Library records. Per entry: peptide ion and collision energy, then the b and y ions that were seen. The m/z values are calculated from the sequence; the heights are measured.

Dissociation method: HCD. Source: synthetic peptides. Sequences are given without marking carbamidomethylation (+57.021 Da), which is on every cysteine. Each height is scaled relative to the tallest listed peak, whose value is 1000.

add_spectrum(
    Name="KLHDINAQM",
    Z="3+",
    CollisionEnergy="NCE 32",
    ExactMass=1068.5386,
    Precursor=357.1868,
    peak_list=[
    (150.058, 1000, "y1"),
    (494.272, 373, "b4"),
    (607.356, 231, "b5"),
    (721.399, 221, "b6"),
    (396.722, 216, "b7 2+"),
    (361.203, 151, "b6 2+"),
    (247.640, 109, "b4 2+"),
    (379.245, 109, "b3"),
    (304.182, 92, "b5 2+"),
    (190.126, 45, "b3 2+"),
    (792.436, 45, "b7")
]
)

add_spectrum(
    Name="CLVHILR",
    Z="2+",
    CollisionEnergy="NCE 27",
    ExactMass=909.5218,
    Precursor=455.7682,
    peak_list=[
    (637.414, 1000, "y5"),
    (538.346, 958, "y4"),
    (274.122, 542, "b2"),
    (401.287, 277, "y3"),
    (319.211, 247, "y5 2+"),
    (269.677, 229, "y4 2+"),
    (175.119, 169, "y1"),
    (373.190, 159, "b3"),
    (288.203, 144, "y2"),
    (375.753, 101, "y6 2+"),
    (510.249, 86, "b4"),
    (750.498, 80, "y6"),
    (623.333, 75, "b5"),
    (736.417, 39, "b6")
]
)

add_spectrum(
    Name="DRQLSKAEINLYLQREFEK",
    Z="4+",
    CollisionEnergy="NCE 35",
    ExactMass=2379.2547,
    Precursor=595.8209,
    peak_list=[
    (147.113, 1000, "y1"),
    (600.310, 413, "b5"),
    (513.278, 317, "b4"),
    (464.746, 259, "b8 2+"),
    (670.354, 197, "y10 2+"),
    (728.405, 189, "b6"),
    (400.225, 181, "b7 2+"),
    (578.309, 177, "b10 2+"),
    (521.288, 158, "b9 2+"),
    (726.896, 157, "y11 2+"),
    (949.510, 124, "y7"),
    (556.790, 122, "y8 2+"),
    (634.852, 120, "b11 2+"),
    (826.936, 120, "y13 2+"),
    (276.155, 119, "y2"),
    (791.417, 115, "y12 2+"),
    (836.426, 114, "y6"),
    (1112.573, 101, "y8"),
    (708.367, 99, "y5"),
    (272.135, 98, "b2"),
    (400.194, 88, "b3"),
    (613.332, 87, "y9 2+"),
    (653.353, 86, "b16 3+"),
    (475.259, 82, "y7 2+"),
    (745.390, 81, "b18 3+"),
    (702.376, 55, "b17 3+"),
    (423.224, 52, "y3"),
    (928.485, 50, "b8"),
    (594.325, 48, "y14 3+"),
    (558.305, 45, "b14 3+"),
    (890.983, 33, "y14 2+"),
    (610.339, 32, "b15 3+"),
    (716.383, 27, "b12 2+"),
    (418.717, 24, "y6 2+"),
    (1225.658, 20, "y9"),
    (300.659, 17, "b5 2+"),
    (409.224, 15, "y9 3+"),
    (552.266, 15, "y4")
]
)

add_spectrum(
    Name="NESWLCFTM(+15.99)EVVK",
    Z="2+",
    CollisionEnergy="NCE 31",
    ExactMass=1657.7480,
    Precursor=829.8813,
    peak_list=[
    (244.093, 1000, "b2"),
    (1029.474, 651, "y8"),
    (1142.558, 417, "y9"),
    (331.125, 328, "b3"),
    (869.444, 254, "y7"),
    (722.375, 245, "y6"),
    (147.113, 178, "y1"),
    (246.181, 120, "y2"),
    (474.292, 109, "y4"),
    (1415.670, 109, "y11"),
    (621.328, 106, "y5"),
    (1328.638, 85, "y10"),
    (630.288, 72, "b5"),
    (345.250, 49, "y3")
]
)

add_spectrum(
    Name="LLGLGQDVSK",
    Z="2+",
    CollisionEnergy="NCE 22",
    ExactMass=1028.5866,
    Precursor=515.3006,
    peak_list=[
    (803.426, 1000, "y8"),
    (227.175, 448, "b2"),
    (633.320, 310, "y6"),
    (284.197, 124, "b3"),
    (458.759, 122, "y9 2+"),
    (916.510, 68, "y9"),
    (397.281, 61, "b4"),
    (746.404, 58, "y7"),
    (402.217, 41, "y8 2+"),
    (234.145, 31, "y2"),
    (576.299, 23, "y5"),
    (333.213, 14, "y3"),
    (448.240, 14, "y4"),
    (147.113, 12, "y1"),
    (796.456, 12, "b8"),
    (697.388, 9, "b7"),
    (454.302, 7, "b5"),
    (582.361, 6, "b6"),
    (883.488, 5, "b9"),
    (373.706, 4, "y7 2+")
]
)

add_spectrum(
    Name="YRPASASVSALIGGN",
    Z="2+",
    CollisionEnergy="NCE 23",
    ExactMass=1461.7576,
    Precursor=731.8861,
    peak_list=[
    (552.296, 1000, "b11 2+"),
    (1103.584, 986, "b11"),
    (1216.668, 691, "b12"),
    (608.838, 685, "b12 2+"),
    (360.188, 483, "y4"),
    (247.104, 448, "y3"),
    (990.500, 417, "b10"),
    (495.754, 277, "b10 2+"),
    (637.349, 251, "b13 2+"),
    (832.431, 242, "b8"),
    (665.859, 207, "b14 2+"),
    (133.061, 177, "y1"),
    (473.272, 172, "y5"),
    (320.172, 166, "b2"),
    (1143.600, 146, "y13"),
    (631.341, 141, "y7"),
    (1273.690, 120, "b13"),
    (190.082, 105, "y2"),
    (919.463, 103, "b9"),
    (646.331, 67, "b6"),
    (544.309, 58, "y6"),
    (1330.711, 54, "b14"),
    (733.363, 44, "b7"),
    (488.262, 33, "b4"),
    (817.441, 26, "y9"),
    (460.235, 25, "b9 2+"),
    (575.294, 22, "b5"),
    (730.409, 16, "y8"),
    (975.511, 14, "y11"),
    (888.479, 11, "y10")
]
)

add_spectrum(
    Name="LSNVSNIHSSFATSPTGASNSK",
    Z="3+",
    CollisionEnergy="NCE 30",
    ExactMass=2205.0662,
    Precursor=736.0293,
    peak_list=[
    (761.379, 1000, "y8"),
    (381.193, 484, "y8 2+"),
    (896.927, 352, "y18 2+"),
    (848.411, 333, "y9"),
    (1003.482, 319, "y20 2+"),
    (1046.998, 289, "y21 2+"),
    (315.166, 280, "b3"),
    (664.326, 277, "y7"),
    (949.458, 242, "y10"),
    (201.123, 227, "b2"),
    (563.278, 212, "y6"),
    (1020.496, 176, "y11"),
    (946.461, 171, "y19 2+"),
    (1341.628, 147, "y14"),
    (435.220, 138, "y4"),
    (739.847, 135, "y15 2+"),
    (147.113, 113, "y1"),
    (1257.622, 98, "b12"),
    (1254.596, 90, "y13"),
    (424.709, 88, "y9 2+"),
    (414.235, 84, "b4"),
    (1039.517, 75, "b10"),
    (853.411, 67, "y17 2+"),
    (796.389, 61, "y16 2+"),
    (348.188, 60, "y3"),
    (593.796, 58, "b11 2+"),
    (615.310, 57, "b6"),
    (1167.564, 57, "y12"),
    (629.315, 50, "b12 2+"),
    (234.145, 43, "y2"),
    (506.257, 40, "y5"),
    (1478.687, 38, "y15"),
    (627.802, 33, "y13 2+")
]
)

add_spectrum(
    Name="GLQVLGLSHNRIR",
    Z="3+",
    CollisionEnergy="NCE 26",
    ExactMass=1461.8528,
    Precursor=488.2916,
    peak_list=[
    (646.881, 1000, "y11 2+"),
    (582.852, 767, "y10 2+"),
    (533.317, 684, "y9 2+"),
    (476.775, 602, "y8 2+"),
    (299.171, 170, "b3"),
    (171.113, 162, "b2"),
    (398.240, 64, "b4"),
    (391.723, 35, "y6 2+"),
    (175.119, 28, "y1"),
    (511.324, 27, "b5")
]
)